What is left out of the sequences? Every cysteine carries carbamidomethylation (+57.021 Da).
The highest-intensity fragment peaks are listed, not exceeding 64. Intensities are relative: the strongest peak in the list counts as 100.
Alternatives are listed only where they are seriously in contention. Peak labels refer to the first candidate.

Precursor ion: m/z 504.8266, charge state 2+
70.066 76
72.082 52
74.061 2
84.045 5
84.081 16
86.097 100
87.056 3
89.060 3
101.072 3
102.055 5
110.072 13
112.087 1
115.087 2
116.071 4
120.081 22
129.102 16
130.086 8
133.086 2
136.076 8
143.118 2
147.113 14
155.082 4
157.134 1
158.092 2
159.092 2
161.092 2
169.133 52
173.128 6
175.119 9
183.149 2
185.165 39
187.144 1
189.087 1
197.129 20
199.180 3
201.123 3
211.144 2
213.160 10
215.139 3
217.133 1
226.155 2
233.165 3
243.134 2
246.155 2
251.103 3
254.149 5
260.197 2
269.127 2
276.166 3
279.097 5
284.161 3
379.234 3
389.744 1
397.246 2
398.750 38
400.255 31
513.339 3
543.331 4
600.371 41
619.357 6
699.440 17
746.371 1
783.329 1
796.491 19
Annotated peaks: 70.066 = imm P; 72.082 = imm V; 84.081 = imm K-NH3; 86.097 = imm L/I; 129.102 = y(1)-H2O; 130.086 = y(1)-NH3; 147.113 = y(1); 155.082 = internal PG; 169.133 = internal VP-CO; 173.128 = internal SL-CO; 183.149 = internal LP-CO; 185.165 = a(2); 197.129 = internal VP; 201.123 = internal SL; 211.144 = internal LP; 213.160 = b(2); 254.149 = internal PGV; 284.161 = internal PVS; 389.744 = y(8)-H2O 2+; 397.246 = internal PVSL; 398.750 = y(8) 2+; 400.255 = y(4); 513.339 = y(5); 600.371 = y(6); 699.440 = y(7); 796.491 = y(8)
Candidate: LVPVSLPGVK, confident, 99%
Modifications: none
Precursor error: +0.7 ppm
Matched intensity: 80%
Bond coverage: 6 of 9
Protein: DNA methylase adenine-specific domain-containing protein (MXAN_5861, Q1D025)
Residues the ladder does not order: L1-V2, P7-V9

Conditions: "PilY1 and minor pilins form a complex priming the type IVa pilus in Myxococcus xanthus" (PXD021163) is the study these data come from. Sampled organism(s): Myxococcus xanthus DK 1622. Experimental condition: strain: DK1622 derivative. Enzymatic digestion was performed using trypsin. The mass spectrometer was Q Exactive.